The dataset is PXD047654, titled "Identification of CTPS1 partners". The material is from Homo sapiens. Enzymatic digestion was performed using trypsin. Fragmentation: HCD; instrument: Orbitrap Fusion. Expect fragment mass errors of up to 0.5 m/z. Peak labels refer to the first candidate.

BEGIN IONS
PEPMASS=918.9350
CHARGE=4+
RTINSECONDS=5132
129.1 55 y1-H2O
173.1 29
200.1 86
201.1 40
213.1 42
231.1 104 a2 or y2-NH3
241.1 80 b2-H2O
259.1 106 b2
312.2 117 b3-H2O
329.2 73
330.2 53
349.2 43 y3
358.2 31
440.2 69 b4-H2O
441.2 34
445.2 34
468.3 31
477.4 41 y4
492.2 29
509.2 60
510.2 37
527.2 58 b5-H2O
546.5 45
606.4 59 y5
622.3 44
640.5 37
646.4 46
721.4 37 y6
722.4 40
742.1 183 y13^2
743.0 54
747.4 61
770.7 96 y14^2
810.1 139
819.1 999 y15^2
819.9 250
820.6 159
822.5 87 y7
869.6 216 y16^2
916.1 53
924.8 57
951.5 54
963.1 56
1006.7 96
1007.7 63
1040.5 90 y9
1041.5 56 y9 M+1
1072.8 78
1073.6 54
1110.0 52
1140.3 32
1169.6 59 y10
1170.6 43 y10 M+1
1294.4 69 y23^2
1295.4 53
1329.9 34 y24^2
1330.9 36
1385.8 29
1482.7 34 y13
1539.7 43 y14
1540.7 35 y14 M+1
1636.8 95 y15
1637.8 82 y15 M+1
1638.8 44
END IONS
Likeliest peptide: EEAQSLEDLAGFKELFQTPGPSEESMTDEKTTK, confident
Formula: C157H246N38O61S | Calculated mass: 3671.7036 Da | Error: +2.0 ppm | Intensity explained: 57% | Cleavages seen: 14 of 32 | Protein match: Proliferation marker protein Ki-67 (MKI67, P46013) | Species: Homo sapiens | Residues whose order the peaks leave open: A3-L9, G11-Q17, P21-E23, S25-M26, T31-K33